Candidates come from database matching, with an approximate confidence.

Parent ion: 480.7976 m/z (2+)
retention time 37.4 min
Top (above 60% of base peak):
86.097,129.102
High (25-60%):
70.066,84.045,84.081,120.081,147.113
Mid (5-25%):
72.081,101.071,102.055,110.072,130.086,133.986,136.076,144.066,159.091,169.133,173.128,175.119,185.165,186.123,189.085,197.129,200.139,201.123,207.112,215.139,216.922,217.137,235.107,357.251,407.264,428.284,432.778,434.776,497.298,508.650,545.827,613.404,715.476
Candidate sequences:
1) FSIGKAPLK (confidence 99%)
Monoisotopic mass: 959.5804 Da
Cleavages seen: 6 of 8
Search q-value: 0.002
From protein: E3 ubiquitin-protein ligase MYCBP2 (Mycbp2, Q7TPH6)
Taxon: Mus musculus
Stretches of unproven order: G4-K5, P7-L8
Fragment matches: 86.097 -> immonium L/I | 129.102 -> y1-H2O | 120.081 -> immonium F | 70.066 -> immonium P | 147.113 -> y1 | 84.081 -> immonium K-NH3 | 173.128 -> internal SI-CO | 613.404 -> y6 | 130.086 -> y1-NH3 | 207.112 -> a2 | 357.251 -> y3 | 235.107 -> b2 | 201.123 -> internal SI | 186.123 -> internal GK | 200.139 -> internal KA | 407.264 -> y8++ | 428.284 -> y4

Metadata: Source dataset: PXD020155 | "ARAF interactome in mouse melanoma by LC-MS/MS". Sample species: Mus musculus. The study asks which proteins bind ARAF in NRAS-mutated mouse melanoma cells. Endogenous ARAF was immunoprecipitated from ARAF-only cells (BRAF and CRAF double knockout, 5 replicates) and from control cells with shRNA knockdown of ARAF (4 replicates). The immune complexes were compared by label-free quantitative LC-MS/MS. Peptides were produced with trypsin as the protease. Measured on Q Exactive HF-X (HCD).